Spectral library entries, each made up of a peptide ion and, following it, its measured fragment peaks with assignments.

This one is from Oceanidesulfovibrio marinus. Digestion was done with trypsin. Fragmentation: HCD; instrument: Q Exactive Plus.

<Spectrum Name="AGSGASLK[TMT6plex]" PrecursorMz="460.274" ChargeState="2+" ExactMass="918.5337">
<MZ>101.07 110.07 145.06 159.08 170.09 171.08 173.13 175.12 184.07 198.09 201.12 202.08 216.10 221.10 227.11 228.10 230.17 245.12 250.18 255.11 273.12 281.12 285.12 288.70 298.15 299.13 303.18 315.21 316.16 326.15 344.16 376.27 387.24 402.25 413.18 415.75 489.36 576.39 647.43 704.45</MZ>
<RelativeIntensity>46 107 159 44 54 101 44 109 73 167 35 45 206 89 60 58 135 93 65 176 114 41 51 40 127 72 47 41 85 157 58 846 47 53 68 51 513 999 197 179</RelativeIntensity>
<assignment>"a2+" "" "int(GS)" "int(AS)" "" "" "int(SL-CO)" "" "int(GSG-H2O)" "b3-H2O+" "int(SL)" "int(GSG)" "b3+" "" "" "" "intact tag" "a4+" "" "b4-H2O+" "b4+" "" "" "" "" "" "" "y4-H2O++" "a5+" "b5-H2O+" "b5+" "y1+" "y6-H2O++" "" "b6-H2O+" "y7-H2O++" "y2+" "y3+" "y4+" "y5+"</assignment>
</Spectrum>
Reliability: 0.99

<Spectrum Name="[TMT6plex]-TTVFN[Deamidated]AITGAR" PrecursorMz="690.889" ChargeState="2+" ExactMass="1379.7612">
<MZ>110.07 120.08 136.08 156.08 158.09 175.12 185.09 197.13 220.90 230.17 248.18 286.15 331.22 376.27 387.20 432.26 447.31 531.33 544.31 588.35 627.34 658.90 668.41 668.74 668.87 669.08 673.38 678.40 681.88 685.41 703.37 793.43 800.47 850.44 853.44 864.47 1050.56 1222.65 1223.65 1226.65</MZ>
<RelativeIntensity>434 212 290 136 136 649 121 156 100 999 310 113 228 473 110 131 101 183 121 868 100 189 248 316 254 554 110 97 261 97 164 506 163 134 98 184 139 102 172 121</RelativeIntensity>
<assignment>"" "imm. F" "" "" "y1-NH3+" "y1+" "" "" "" "intact tag" "" "y3-NH3+" "b1+" "" "y4-NH3+" "b2+" "" "b3+" "" "y6+" "" "" "" "" "" "" "" "b4+" "precursor-H2O++" "" "y7+" "b5+" "" "y8+" "" "b6+" "y10+" "" "" ""</assignment>
</Spectrum>
Reliability: 0.99